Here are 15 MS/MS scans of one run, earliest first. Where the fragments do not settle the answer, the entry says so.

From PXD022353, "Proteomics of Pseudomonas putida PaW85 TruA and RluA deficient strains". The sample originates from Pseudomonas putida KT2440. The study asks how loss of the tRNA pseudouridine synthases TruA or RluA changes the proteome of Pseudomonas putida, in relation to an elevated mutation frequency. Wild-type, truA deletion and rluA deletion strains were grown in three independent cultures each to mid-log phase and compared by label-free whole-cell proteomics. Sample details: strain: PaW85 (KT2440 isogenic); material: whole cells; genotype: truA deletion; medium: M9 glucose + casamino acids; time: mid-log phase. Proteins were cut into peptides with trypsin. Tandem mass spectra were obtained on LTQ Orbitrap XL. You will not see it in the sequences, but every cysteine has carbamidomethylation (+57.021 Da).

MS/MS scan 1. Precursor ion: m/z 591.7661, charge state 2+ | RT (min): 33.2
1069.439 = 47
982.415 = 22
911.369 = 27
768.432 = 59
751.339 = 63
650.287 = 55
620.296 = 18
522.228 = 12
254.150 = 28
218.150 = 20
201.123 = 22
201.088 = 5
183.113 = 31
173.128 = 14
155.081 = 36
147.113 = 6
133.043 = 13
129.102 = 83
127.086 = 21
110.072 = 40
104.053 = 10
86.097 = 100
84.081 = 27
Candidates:
1) ISACTGASGCAK, probability 0.99
Protein: Precorrin-3B synthase (cobG, Q88DJ6)
Peaks accounted for:
84.08  Imm-K-NH3
86.10  Imm-L/I
129.10  y1-H2O
133.04  Imm-C(cam)
147.11  y1
173.13  a2
183.11  b2-H2O
201.12  b2
218.15  y2
254.15  b3-H2O
522.23  y5
650.29  y7
751.34  y8
911.37  y9
982.42  y10
1069.44  y11

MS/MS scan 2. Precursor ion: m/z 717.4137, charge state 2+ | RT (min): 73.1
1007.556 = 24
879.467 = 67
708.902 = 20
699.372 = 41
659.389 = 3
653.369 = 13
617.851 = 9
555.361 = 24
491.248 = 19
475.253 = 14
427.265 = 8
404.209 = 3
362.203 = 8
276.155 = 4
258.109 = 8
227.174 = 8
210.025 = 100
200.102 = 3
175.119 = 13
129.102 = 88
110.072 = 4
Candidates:
1) KANLKGYGGSGLLR, probability 0.90
Protein: Protein translocase subunit SecY (secY, Q88QL5)
Peaks accounted for:
175.12  y1
427.27  b4
555.36  b5
617.85  y12++
653.37  y13++
659.39  y7
708.90  precursor-NH3++
879.47  y9
1007.56  y10

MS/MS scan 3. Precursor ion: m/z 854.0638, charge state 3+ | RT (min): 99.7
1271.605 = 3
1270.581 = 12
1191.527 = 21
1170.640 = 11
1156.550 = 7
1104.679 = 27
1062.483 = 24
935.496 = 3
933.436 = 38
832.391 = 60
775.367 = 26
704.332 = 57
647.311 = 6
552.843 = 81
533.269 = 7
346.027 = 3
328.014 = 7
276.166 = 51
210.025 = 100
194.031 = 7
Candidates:
1) ADEQLNEKDLNVEETGAGNAADTR, probability 0.90
Protein: Protein GrpE (grpE, Q88DU1)
Peaks accounted for:
276.17  y2
533.27  y5
647.31  y6
704.33  y7
775.37  y8
832.39  y9
933.44  y10
1062.48  y11
1156.55  b10
1191.53  y12
1270.58  b11

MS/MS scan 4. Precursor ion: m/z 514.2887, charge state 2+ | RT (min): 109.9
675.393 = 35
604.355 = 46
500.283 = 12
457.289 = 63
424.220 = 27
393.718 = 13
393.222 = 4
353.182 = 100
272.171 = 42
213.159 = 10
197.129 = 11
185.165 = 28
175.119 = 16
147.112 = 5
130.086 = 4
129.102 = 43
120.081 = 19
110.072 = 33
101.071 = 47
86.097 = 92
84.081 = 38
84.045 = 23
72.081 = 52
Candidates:
1) (pyro)-QLQAFGKPR, probability 0.99
Protein: Ribosomal RNA small subunit methyltransferase C (rsmC, Q88PT7)
Peaks accounted for:
84.05  a1
84.08  Imm-K-NH3
86.10  Imm-L/I
101.07  Imm-Q
120.08  Imm-F
175.12  y1
197.13  a2
272.17  y2
353.18  b3
393.72  y7-NH3++
424.22  b4
457.29  y4
604.36  y5
675.39  y6

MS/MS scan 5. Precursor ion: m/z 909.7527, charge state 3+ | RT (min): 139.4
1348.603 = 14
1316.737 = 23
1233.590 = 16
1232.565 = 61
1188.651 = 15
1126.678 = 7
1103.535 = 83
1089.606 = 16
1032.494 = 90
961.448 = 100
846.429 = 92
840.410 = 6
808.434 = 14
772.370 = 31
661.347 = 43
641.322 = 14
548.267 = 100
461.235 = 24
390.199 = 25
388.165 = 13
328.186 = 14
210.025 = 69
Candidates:
1) LDVANQQASYSNGFEAADGQLSANEK, probability 0.99
Protein: Lipoprotein (PP_5304, Q88C79)
Peaks accounted for:
328.19  b3
390.20  y3
461.24  y4
548.27  y5
641.32  b6
661.35  y6
772.37  y7-NH3
840.41  b8
846.43  y8
961.45  y9
1032.49  y10
1103.54  y11
1232.57  y12
1348.60  b13

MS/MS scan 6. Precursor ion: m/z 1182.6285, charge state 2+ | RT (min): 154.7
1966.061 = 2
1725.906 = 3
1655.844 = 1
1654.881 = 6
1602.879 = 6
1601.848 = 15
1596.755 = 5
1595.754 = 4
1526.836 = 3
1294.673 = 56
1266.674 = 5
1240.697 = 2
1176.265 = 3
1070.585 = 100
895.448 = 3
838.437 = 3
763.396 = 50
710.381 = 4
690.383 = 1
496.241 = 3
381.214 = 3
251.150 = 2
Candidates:
1) AKEAPAAAGATGGAGIPPIPAVDFSK, probability 0.90
Protein: Acetyltransferase component of pyruvate dehydrogenase complex (aceF, Q88QZ6)
Peaks accounted for:
381.21  y3
496.24  y4
710.38  b8
763.40  y7
838.44  b10
1070.59  y10
1240.70  y12
1266.67  a16
1294.67  b16
1526.84  y16
1601.85  b19
1654.88  y18
1725.91  y19
1966.06  b23-H2O

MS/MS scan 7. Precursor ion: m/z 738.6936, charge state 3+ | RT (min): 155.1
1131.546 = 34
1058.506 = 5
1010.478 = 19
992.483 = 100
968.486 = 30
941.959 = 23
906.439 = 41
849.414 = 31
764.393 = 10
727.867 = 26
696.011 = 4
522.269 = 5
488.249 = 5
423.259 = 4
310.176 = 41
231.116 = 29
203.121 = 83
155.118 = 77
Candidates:
1) VMTANGWFAARPSGTEDIYK, probability 0.90
Protein: Phosphoglucomutase (pgm, Q88GY7)
Peaks accounted for:
203.12  a2
231.12  b2
310.18  y2
423.26  y3
727.87  y13++
849.41  y15++
906.44  y16++
941.96  y17++
992.48  y18++

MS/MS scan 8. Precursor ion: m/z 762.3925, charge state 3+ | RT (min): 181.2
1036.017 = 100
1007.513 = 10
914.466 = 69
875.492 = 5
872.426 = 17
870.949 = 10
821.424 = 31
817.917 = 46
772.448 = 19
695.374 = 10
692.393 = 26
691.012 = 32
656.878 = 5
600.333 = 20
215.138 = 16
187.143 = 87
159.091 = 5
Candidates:
1) TLGWSVHDSLRDDLPVTAFR, probability 0.90
Protein: Membrane-bound lytic murein transglycosylase B (mltB, Q88DM0)
Peaks accounted for:
159.09  Imm-W
187.14  a2
215.14  b2
691.01  y18+++
695.37  y12++
821.42  y14++
870.95  y15++
914.47  y16++
1007.51  y17++
1036.02  y18++

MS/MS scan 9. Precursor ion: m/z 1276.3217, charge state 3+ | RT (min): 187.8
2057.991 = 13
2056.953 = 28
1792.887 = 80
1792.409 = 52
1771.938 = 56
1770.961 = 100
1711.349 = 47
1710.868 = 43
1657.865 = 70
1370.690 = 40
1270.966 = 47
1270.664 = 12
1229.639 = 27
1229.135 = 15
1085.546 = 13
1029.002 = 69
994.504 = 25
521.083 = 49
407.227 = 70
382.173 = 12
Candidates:
1) AFYLAQSGRPGPVVVDIPKDMTNPAEKFEYVYPK, probability 0.60
Peaks accounted for:
382.17  b3
407.23  y3
994.50  b9
1029.00  y17++
1085.55  y18++
1229.14  b23++
1229.64  b23++ iso1
1270.66  precursor-NH3+++
1370.69  y11
1657.87  b16
1710.87  b31++
1770.96  b17
1792.41  b32++

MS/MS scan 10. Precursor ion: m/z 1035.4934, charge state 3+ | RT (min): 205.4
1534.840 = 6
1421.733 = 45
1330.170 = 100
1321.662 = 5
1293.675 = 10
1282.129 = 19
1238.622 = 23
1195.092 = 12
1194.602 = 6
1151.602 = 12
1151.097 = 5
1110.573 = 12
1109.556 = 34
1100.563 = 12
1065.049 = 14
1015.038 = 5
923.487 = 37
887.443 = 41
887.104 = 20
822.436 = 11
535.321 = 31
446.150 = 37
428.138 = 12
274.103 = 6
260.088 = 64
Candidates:
1) DASGDPSSSTATGTATYLGAALWTASEPYKK, probability 0.90
Protein: Membrane protein insertase YidC (yidC, P0A140)
Peaks accounted for:
260.09  int SGD
274.10  b3
428.14  b5-H2O
446.15  b5
535.32  y4
822.44  y7
923.49  y8
1065.05  y20++
1100.56  y21++
1109.56  y9
1151.10  y22++
1151.60  y22++ iso1
1194.60  y23++
1293.68  y11
1321.66  y26-NH3++
1330.17  y26++
1421.73  y13
1534.84  y14

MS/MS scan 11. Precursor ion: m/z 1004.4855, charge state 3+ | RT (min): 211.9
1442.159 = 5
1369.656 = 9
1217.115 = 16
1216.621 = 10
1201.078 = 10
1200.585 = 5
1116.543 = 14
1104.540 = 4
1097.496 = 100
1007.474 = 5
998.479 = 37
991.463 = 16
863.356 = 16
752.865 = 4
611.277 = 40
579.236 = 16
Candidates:
1) KGDYDSINFINNFLHQIKHDGTYDR selected as M+1, probability 0.80
2) KGDYDSLNFIDNFLHQIKHDGTYDR, probability 0.05
Peaks accounted for, assuming the first:
579.24  b5
611.28  y5
863.36  y7
991.46  y8
998.48  precursor-NH3+++
1104.54  y9
1116.54  y18++
1200.59  b20++
1201.08  b20++ iso1
1216.62  y20++
1217.12  y20++ iso1
1369.66  y11

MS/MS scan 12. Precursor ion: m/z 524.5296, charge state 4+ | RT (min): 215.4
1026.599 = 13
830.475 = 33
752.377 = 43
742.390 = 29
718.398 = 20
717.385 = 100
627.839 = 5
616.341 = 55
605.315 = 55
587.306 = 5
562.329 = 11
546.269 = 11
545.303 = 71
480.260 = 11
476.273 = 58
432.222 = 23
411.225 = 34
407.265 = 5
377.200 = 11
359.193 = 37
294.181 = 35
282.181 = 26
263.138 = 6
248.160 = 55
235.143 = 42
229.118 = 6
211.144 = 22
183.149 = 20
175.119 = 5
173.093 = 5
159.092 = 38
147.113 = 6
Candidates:
1) IPQELKDLYATAFEVETK, probability 0.90
Protein: Ribonucleoside-diphosphate reductase (nrdA, Q88NM8)
Peaks accounted for:
147.11  y1
183.15  a2
211.14  b2
248.16  y2
359.19  y3-H2O
377.20  y3
476.27  y4
587.31  y5-H2O
605.32  y5
627.84  b11-H2O++
752.38  y6

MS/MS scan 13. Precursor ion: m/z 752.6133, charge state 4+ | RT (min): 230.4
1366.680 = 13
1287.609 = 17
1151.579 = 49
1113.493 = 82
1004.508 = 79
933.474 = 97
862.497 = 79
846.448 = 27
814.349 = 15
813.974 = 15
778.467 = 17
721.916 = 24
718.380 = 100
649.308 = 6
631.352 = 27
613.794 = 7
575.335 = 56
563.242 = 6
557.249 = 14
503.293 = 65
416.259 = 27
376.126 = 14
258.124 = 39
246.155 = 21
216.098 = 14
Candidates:
1) AWAENNQLADLAALCSQFASQSQSGIAR, probability 0.90
Protein: Bifunctional protein PutA (putA, Q88D80)
Peaks accounted for:
216.10  int SQ
246.16  y2
258.12  b2
376.13  int CSQ
416.26  y4
503.29  y5
631.35  y6
718.38  y7
814.35  b7
846.45  y8
933.47  y9
1004.51  y10
1113.49  b10
1151.58  y11
1366.68  y13

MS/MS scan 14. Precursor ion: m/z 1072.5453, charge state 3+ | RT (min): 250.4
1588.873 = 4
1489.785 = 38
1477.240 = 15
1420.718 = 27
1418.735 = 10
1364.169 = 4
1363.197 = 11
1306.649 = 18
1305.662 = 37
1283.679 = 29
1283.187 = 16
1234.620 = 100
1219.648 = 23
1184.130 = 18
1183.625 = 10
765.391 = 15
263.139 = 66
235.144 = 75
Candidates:
1) YVLDCGAAGDLLELHVALAPCVIGYAEIGR, probability 0.90
Protein: Aminopyrimidine aminohydrolase (PP_3186, Q88I16)
Peaks accounted for:
235.14  a2
263.14  b2
765.39  y7
1183.63  y22++
1184.13  y22++ iso1
1234.62  y11
1283.19  y25++
1283.68  y25++ iso1
1305.66  y12
1363.20  y26++
1418.74  y13
1420.72  y27++
1477.24  y28++
1489.79  y14
1588.87  y15

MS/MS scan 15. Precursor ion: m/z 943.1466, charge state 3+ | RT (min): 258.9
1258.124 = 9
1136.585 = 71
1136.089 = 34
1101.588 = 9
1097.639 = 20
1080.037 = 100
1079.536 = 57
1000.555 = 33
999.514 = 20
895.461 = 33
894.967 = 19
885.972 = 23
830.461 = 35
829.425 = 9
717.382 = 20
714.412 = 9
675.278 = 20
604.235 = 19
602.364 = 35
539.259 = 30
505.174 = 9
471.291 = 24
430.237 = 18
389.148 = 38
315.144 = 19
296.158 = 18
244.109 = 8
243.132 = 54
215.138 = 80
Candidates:
1) ELAGWICDILADLNNEAVIDAVREK, probability 0.90
Protein: Serine hydroxymethyltransferase 2 (glyA2, Q88Q27)
Peaks accounted for:
215.14  a2
243.13  b2
296.16  b3-H2O
315.14  int AGW
389.15  int ICD
539.26  b5-H2O
602.36  y5
717.38  y6
830.46  y7
999.51  y18++
1000.56  y9
1079.54  y19++
1080.04  y19++ iso1
1136.09  y20++
1136.59  y20++ iso1